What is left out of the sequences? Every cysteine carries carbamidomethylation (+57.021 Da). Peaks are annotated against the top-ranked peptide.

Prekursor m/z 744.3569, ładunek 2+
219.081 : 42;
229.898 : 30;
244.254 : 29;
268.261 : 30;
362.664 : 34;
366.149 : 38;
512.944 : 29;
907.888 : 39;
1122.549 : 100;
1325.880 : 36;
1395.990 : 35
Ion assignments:
1122.549  y10
219.081  b2
366.149  b3
Peptide call: M[+15.9949]AFPGQENSVVHR - 60%; alternatively another sequence or form - 40%
Precursor neutral mass: 1486.699 Da

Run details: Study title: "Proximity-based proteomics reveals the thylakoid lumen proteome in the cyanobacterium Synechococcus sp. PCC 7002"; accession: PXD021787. The study covers Synechococcus sp. and Picosynechococcus sp. PCC 7002. APEX2 proximity labelling was used to map the thylakoid lumen proteome of the cyanobacterium Synechococcus sp. PCC 7002. Biotinylated proteins from cells expressing lumen-targeted PsbU-APEX2 were compared with those from cells expressing cytoplasmic GFP-APEX2 (two independent samples each) by label-free proteomics. Recorded for this sample: strain: PCC 7002; material: cells; medium: A+ medium, 37 °C, continuous light; treatment: biotin-phenol 2.5 mM 30 min then H2O2 10 mM 1 min (APEX2 labelling); extract: streptavidin enrichment of biotinylated proteins, on-bead trypsin digest. Cleavage enzyme: trypsin. Instrument = Q Exactive HF-X. Where isotope peaks gave a fragment's charge, it was converted to its singly charged m/z.